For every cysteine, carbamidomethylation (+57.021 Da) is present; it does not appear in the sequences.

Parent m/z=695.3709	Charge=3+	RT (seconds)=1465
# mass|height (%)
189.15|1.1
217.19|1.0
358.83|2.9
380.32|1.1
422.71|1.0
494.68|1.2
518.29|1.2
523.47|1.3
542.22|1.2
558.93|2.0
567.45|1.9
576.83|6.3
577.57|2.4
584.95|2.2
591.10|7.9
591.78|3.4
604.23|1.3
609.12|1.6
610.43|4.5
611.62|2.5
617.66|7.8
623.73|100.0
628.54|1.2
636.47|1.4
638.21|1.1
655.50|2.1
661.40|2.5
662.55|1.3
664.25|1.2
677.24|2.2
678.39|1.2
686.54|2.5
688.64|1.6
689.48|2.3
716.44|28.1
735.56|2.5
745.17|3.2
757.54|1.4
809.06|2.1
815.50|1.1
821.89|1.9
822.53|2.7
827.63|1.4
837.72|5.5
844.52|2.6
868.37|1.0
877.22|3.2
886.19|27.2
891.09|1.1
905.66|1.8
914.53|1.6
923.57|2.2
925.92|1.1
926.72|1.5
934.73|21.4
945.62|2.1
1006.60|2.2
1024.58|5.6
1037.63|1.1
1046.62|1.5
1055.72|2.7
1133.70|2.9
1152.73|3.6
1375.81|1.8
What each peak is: y6 = 716.44, y6²⁺ = 358.83, y7 = 844.52, y8 = 945.62, y10 = 1133.70, y13²⁺ = 745.17, y14²⁺ = 809.06, y15²⁺ = 837.72, y16²⁺ = 886.19, y17²⁺ = 934.73, y16-H2O²⁺ = 877.22, y17³⁺ or y11²⁺ = 623.73, parent-H2O³⁺ = 689.48
Peptide call: TDPPGKIEISTTKPTNTQR
Estimated confidence: very strong
Next best: nothing close
Molecular formula: C88H150N26O32
Monoisotopic mass: 2083.0909 Da
Error: -0.0 ppm
Share of listed intensity explained: 65%
Neutral mass: 2083.091 Da
Order not shown by the fragments: T1-D2, I7-I9, S10-T11, P14-R19

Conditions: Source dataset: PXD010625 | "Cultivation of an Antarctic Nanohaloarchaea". Recorded for this sample: run type: fraction series; organism: Candidatus Nanohaloarchaeum antarcticus with Halorubrum lacusprofundi (enrichment co-culture); material: cells (whole cell protein extract); extract: SDS-PAGE gel slice, in-gel trypsin digest; fraction: gel slice 95-175 kDa. Enzyme: trypsin. Data acquired on Orbitrap Fusion Lumos. Fragments were measured at unit resolution, so match them within 0.5 m/z.